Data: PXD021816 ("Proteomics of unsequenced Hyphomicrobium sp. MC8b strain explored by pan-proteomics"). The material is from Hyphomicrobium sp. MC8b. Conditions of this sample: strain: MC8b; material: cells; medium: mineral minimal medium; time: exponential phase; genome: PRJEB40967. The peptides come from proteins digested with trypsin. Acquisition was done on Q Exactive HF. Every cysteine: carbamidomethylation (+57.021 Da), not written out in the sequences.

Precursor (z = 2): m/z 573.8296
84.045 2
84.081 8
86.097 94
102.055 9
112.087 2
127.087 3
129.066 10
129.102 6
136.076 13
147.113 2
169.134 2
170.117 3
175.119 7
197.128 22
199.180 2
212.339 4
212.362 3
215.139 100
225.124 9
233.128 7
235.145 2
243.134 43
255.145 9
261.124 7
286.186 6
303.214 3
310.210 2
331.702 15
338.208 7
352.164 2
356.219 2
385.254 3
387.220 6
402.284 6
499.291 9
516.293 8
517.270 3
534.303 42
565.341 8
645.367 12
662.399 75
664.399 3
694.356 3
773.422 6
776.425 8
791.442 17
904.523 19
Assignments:
E-H2O immonium: 84.045
K-NH3 immonium: 84.081
L/I immonium: 86.097
a1: 102.055
R-NH3 immonium: 112.087
y1-H2O: 129.102
Y immonium: 136.076
y1: 147.113
a2: 215.139
b2-H2O: 225.124
int PY-CO: 233.128
b2: 243.134
int PY: 261.124
y2-NH3: 286.186
y2: 303.214
y5²⁺: 331.702
b3-H2O: 338.208
b3: 356.219
y3-NH3: 385.254
y6-H2O²⁺: 387.220
y3: 402.284
int PYVR: 516.293
y4: 565.341
y5-NH3: 645.367
y5: 662.399
y6-H2O: 773.422
y6: 791.442
y7: 904.523
Candidate sequences:
* EIIEPYVRK	99%
Modified residues: none
Calculated mass: 1145.6445 Da
Precursor error: +0.2 ppm
Share of listed intensity explained: 78%
Cleavages seen: 7 of 8
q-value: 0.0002